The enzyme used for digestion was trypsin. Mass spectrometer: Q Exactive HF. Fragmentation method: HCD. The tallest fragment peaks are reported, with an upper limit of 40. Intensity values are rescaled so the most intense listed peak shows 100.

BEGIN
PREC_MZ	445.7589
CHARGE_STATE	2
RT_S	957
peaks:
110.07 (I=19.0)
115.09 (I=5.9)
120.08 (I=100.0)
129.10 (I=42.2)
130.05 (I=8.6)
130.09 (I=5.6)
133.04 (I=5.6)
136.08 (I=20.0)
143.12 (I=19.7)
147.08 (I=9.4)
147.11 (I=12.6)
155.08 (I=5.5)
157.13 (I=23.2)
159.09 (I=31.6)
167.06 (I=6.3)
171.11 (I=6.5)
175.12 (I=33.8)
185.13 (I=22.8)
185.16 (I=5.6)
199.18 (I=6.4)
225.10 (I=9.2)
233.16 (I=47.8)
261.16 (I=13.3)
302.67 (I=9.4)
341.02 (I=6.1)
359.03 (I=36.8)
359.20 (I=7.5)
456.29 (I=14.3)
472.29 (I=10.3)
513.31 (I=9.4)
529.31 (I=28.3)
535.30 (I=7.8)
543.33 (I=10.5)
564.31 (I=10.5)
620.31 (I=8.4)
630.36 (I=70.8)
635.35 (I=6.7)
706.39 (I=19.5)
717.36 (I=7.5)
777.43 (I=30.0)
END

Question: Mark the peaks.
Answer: 175.12 y1; 564.31 y4; 635.35 y5; 706.39 y6; 777.43 y7; 185.13 b2; 157.13 a2; 120.08 immonium F

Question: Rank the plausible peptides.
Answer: LAAAFIQ(+0.98)R
Match probability: 90%
Other candidates: n/a

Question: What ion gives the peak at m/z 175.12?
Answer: Peak m/z 175.12 -> y1: the last residue (R), charge 1+.

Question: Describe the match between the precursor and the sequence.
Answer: A theoretical m/z of 445.7584 puts the error at +1.2 ppm.

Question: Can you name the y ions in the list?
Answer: y1, y4, y5, y6 and y7.